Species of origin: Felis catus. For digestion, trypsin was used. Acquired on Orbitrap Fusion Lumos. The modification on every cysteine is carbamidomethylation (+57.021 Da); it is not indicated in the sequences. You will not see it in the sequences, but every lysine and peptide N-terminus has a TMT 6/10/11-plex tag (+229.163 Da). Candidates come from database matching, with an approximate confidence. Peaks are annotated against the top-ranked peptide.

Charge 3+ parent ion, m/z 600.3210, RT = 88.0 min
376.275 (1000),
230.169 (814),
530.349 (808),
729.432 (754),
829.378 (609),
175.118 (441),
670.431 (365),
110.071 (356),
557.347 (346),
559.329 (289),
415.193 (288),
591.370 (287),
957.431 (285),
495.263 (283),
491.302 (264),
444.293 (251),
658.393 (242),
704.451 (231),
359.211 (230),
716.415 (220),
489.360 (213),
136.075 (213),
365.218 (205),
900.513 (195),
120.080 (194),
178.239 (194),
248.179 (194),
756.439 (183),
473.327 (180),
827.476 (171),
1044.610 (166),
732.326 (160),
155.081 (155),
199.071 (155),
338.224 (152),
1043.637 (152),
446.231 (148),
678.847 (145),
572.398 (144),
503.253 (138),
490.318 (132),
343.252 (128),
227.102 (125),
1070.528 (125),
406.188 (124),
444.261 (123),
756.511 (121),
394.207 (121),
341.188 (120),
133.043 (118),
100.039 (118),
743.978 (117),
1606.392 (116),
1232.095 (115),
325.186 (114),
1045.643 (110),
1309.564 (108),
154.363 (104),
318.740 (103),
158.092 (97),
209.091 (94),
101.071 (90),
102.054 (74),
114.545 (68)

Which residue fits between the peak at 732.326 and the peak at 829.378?
It works out to 97.052, which fits proline (P) (residue mass 97.053).

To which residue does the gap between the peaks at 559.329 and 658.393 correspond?
The gap comes to 99.064. The residue that fits is valine (V), residue mass 99.068.

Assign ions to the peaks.
| m/z | ion |
|---|---|
| 101.071 | imm Q |
| 102.054 | imm E |
| 158.092 | y1-NH3 |
| 175.118 | y1 |
| 230.169 | cleaved tag |
| 343.252 | b1 |
| 406.188 | y7-H2O++ |
| 415.193 | y7++ |
| 559.329 | b3 |
| 658.393 | b4 |
| 729.432 | b5 |
| 732.326 | y6 |
| 829.378 | y7 |
| 957.431 | y9 |
| 1070.528 | y10 |

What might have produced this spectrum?
LTDVAIGAPGEQENR
How sure: 0.99

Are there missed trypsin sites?
Zero missed sites.

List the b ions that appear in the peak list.
b1, b3, b4 and b5.

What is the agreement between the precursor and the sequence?
The calculated m/z comes out at 600.3214, for an error of -0.7 ppm.